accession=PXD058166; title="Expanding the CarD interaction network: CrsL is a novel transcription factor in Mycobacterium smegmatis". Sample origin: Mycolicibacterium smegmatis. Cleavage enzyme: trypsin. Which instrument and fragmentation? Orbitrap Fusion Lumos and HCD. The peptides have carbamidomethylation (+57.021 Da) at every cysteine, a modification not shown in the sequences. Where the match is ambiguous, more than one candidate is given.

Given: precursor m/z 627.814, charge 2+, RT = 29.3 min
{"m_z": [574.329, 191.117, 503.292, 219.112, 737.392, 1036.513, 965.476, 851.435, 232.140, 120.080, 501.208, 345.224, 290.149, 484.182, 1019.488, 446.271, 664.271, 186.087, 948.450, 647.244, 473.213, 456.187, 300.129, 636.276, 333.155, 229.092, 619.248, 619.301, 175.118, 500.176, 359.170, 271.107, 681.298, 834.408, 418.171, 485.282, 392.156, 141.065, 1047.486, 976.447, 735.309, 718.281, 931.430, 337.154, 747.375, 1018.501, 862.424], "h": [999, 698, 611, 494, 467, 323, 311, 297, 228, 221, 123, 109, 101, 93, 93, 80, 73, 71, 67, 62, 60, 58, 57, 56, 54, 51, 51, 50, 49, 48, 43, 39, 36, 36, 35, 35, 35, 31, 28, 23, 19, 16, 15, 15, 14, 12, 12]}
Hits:
1. AFANNYAGTIGR	0.99
Modifications: none | Monoisotopic mass: 1253.6153 Da | Intensity explained: 89% | Backbone bonds with an ion: 10 of 11 | Order taken from the database: A1-F2
Peak labels: 120.080 = immonium F | 175.118 = y1 | 186.087 = int. AN | 191.117 = a2 | 219.112 = b2 | 229.092 = int. NN | 232.140 = y2 | 290.149 = b3 | 300.129 = int. ANN | 333.155 = int. FAN | 345.224 = y3 | 392.156 = int. NNY | 446.271 = y4 | 485.282 = y5-H2O | 501.208 = b5-NH3 | 503.292 = y5 | 574.329 = y6 | 619.301 = precursor-NH3++ | 664.271 = b6-NH3 | 681.298 = b6 | 735.309 = b7-NH3 | 737.392 = y7 | 834.408 = y8-NH3 | 851.435 = y8 | 948.450 = y9-NH3 | 965.476 = y9 | 1018.501 = y10-H2O | 1019.488 = y10-NH3 | 1036.513 = y10